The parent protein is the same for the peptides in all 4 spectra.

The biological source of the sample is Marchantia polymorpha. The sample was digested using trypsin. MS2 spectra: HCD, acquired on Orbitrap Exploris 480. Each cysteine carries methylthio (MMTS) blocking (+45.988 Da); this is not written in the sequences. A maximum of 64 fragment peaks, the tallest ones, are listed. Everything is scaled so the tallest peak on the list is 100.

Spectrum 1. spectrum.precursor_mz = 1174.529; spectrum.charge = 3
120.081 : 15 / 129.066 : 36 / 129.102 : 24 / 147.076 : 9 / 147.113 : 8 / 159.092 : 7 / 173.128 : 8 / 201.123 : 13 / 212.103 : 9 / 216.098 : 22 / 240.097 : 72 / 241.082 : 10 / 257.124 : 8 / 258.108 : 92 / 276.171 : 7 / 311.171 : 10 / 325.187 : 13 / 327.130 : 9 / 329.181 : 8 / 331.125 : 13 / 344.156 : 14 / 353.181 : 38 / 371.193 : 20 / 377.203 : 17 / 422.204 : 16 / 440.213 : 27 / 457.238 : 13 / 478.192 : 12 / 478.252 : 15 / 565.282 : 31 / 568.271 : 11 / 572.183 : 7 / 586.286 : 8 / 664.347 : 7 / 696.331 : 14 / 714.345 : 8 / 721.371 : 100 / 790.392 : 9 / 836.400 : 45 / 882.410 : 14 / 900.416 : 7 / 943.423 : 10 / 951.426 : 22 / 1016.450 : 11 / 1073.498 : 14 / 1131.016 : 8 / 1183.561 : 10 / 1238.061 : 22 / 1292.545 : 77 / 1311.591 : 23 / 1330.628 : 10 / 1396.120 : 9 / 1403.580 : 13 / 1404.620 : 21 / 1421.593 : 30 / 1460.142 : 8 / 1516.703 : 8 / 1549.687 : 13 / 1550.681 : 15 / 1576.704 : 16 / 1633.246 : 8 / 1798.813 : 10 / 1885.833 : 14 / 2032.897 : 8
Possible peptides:
1. EQLSQQWFSQDIFSTFKEPEDDN(+0.98)GVSTTEK [almost certain]
Ion assignments:
ion	m/z
y7+	721.371
b2+	258.108
y12+	1292.545
b2-H2O+	240.097
y8+	836.400
b3-H2O+	353.181
y5+	565.282
y13+	1421.593
b4-H2O+	440.213
y1-H2O+	129.102
y23++	1311.591
y9+	951.426
y22++	1238.061
int. SQ	216.098
y24++	1404.620
b3+	371.193
y3+	377.203
imm(F)	120.081
y4+	478.252
y14+ isotope	1550.681
int. SQQ	344.156
b7-H2O+	882.410
b6-H2O+	696.331
int. QLSQ	457.238
int. SQD	331.125
y13-H2O+	1403.580
int. LS	201.123
y14+	1549.687
int. FSQD	478.192
b5-H2O+	568.271
y18++	1016.450
b2-NH3+	241.082
int. QLS-H2O	311.171
y24-NH3++	1396.120
int. LS-CO	173.128
int. QQ	257.124
b6+	714.345
y25-NH3++	1460.142
b5+	586.286
y1+	147.113
int. QLS	329.181
imm(W)	159.092
y6+	664.347
b7+	900.416
int. PEDDN(+0.98)	572.183
int. FK	276.171

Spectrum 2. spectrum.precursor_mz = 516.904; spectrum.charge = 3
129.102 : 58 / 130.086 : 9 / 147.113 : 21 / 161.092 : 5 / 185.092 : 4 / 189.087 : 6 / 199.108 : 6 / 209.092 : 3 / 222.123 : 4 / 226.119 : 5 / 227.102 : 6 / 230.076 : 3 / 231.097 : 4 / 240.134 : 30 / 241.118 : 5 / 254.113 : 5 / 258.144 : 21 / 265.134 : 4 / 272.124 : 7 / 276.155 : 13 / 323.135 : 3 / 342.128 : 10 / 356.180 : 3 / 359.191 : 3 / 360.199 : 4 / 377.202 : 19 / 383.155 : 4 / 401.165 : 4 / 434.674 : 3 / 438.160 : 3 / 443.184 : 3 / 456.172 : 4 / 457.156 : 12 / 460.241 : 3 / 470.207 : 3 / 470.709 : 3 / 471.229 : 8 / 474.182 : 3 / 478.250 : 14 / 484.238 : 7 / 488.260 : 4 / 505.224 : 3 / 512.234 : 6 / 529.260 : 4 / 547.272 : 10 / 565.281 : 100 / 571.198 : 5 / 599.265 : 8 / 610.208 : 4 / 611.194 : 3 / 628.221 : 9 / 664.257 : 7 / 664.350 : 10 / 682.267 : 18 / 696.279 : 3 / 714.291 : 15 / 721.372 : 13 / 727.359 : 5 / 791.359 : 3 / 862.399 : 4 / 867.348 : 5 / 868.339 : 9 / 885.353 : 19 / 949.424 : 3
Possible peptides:
1. KEPEDDNGVSTTEK [almost certain]
Ion assignments:
ion	m/z
y5+	565.281
y1-H2O+	129.102
b2-H2O+	240.134
y1+	147.113
b2+	258.144
b8+	885.353
y3+	377.202
b6+	714.291
y4+	478.250
y2+	276.155
y7+	721.372
int. PEDD	457.156
y6+	664.350
y5-H2O+	547.272
int. PED	342.128
y1-NH3+	130.086
int. PEDDNG	628.221
b5+	599.265
b4+	484.238
int. EP	227.102
int. EP-CO	199.108
int. ST	189.087
int. PEDDN	571.198
b8-H2O+	867.348
b2-NH3+	241.118
int. ST-CO	161.092
int. TE	231.097
int. EP-H2O	209.092
y3-H2O+	359.191
b6-H2O+	696.279
int. DN	230.076
b8-NH3++	434.674
y4-H2O+	460.241
b8++	443.184

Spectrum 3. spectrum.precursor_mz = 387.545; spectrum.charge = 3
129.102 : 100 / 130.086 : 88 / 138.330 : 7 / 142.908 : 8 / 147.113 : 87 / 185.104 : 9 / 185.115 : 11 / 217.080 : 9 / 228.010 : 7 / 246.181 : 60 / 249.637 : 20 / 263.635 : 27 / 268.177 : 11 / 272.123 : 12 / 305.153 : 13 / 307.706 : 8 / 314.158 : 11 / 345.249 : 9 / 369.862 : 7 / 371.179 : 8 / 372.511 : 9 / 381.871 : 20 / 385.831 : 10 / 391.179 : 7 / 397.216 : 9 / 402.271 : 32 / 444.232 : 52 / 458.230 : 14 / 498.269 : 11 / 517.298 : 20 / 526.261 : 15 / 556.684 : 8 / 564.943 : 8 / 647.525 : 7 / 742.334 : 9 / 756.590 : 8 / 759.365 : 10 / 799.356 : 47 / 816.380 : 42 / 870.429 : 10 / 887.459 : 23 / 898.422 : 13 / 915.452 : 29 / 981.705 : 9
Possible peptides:
1. KREETN(+0.98)GVVK [almost certain]
Ion assignments:
ion	m/z
y1-H2O+	129.102
y1-NH3+	130.086
y1+	147.113
y2+	246.181
b7-NH3+	799.356
b7+	816.380
y4+	402.271
b8+	915.452
b4-NH3++	263.635
a8+	887.459
y5+	517.298
parent-NH3+++	381.871
b4-NH3+	526.261
b8++	458.230
b8-NH3+	898.422
int. N(+0.98)GV	272.123
b2-NH3+	268.177
b5-NH3++	314.158
b6+	759.365
b6-NH3+	742.334
b3-NH3+	397.216
int. TN(+0.98)	217.080
y3+	345.249
b6-H2O++	371.179

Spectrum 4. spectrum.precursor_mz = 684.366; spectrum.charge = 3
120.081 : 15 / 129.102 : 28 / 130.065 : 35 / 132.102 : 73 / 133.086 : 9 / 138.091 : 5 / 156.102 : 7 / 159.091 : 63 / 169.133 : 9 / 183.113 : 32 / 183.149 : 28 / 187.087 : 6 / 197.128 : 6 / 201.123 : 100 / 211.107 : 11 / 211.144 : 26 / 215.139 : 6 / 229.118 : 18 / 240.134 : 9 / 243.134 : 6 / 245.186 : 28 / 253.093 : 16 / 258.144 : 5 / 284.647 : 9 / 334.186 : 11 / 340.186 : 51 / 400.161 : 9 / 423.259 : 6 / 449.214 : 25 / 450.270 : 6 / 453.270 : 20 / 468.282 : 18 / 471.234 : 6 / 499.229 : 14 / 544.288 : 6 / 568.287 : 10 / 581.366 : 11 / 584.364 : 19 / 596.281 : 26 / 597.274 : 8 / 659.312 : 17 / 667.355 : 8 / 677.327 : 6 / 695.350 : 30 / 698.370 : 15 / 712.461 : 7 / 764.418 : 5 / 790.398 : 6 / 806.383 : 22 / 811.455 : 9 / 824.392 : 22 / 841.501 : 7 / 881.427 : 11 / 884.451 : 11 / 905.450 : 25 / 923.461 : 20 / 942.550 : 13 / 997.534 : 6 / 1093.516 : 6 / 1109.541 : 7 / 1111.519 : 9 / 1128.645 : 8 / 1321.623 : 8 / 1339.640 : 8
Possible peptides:
1. EVPVHDFVWTEKPLELL [almost certain]
Ion assignments:
ion	m/z
a2+	201.123
y1+	132.102
imm(W)	159.091
int. PLE	340.186
int. PVHDFV	695.350
int. PL-CO	183.149
y2+	245.186
int. PVHDF	596.281
int. PL	211.144
int. PVHD	449.214
b8-H2O+	905.450
b7-H2O+	806.383
b7+	824.392
int. PLEL	453.270
b8+	923.461
y5+	584.364
b2+	229.118
int. EKPL	468.282
b6-H2O+	659.312
int. HD	253.093
imm(F)	120.081
int. VHDF	499.229
y8+	942.550
int. PVH	334.186
b2-H2O+	211.107
int. HDF	400.161
int. EK-H2O	240.134
int. VP-CO	169.133
b11+	1339.640
b11-H2O+	1321.623
y6+	712.461
y7+	841.501
b9+	1109.541
b6+	677.327
int. VP	197.128
int. LE-CO	215.139
b5-H2O+	544.288
int. LE	243.134
int. EK	258.144

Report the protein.
Putative rRNA methyltransferase (AXG93_1774s1070, A0A176W1Q6).

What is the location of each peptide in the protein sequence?
EVPVHDFVWTEKPLELL (280-296), EQLSQQWFSQDIFSTFKEPEDDNGVSTTEK (569-598), KEPEDDNGVSTTEK (585-598), KREETNGVVK (601-610).

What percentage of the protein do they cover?
57 of 866 residues, which is 7%.